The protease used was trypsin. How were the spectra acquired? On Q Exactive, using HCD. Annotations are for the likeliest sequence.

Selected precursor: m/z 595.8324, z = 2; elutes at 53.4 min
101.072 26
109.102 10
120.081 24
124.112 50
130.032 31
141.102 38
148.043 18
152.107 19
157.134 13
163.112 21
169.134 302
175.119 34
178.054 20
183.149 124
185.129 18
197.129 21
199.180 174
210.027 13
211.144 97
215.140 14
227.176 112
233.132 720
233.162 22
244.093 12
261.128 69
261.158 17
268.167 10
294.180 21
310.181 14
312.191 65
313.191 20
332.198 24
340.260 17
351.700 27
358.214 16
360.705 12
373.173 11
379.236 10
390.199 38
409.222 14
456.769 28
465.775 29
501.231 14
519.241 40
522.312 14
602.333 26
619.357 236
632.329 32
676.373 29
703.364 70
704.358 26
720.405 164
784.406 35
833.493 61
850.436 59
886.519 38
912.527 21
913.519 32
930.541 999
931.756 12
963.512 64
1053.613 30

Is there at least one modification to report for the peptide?
Yes. To report: oxidation on M1.

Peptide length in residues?
Length: 10 residues.

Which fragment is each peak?
120.08 -> imm. F; 175.12 -> y1; 183.15 -> internal IP-CO; 197.13 -> b2-CH4SO; 211.14 -> internal IP; 215.14 -> internal LT; 233.13 -> a2; 261.13 -> b2; 261.16 -> internal LF; 294.18 -> b3-CH4SO; 310.18 -> y5++; 312.19 -> internal PLT; 351.70 -> y6-H2O++; 358.21 -> internal PLF; 360.71 -> y6++; 409.22 -> y3; 456.77 -> y8-H2O++; 465.78 -> y8++; 602.33 -> y5-NH3; 619.36 -> y5; 720.41 -> y6; 833.49 -> y7; 912.53 -> y8-H2O; 913.52 -> y8-NH3; 930.54 -> y8

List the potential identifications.
M[Oxidation]IPLTPLFSR, very high, 99%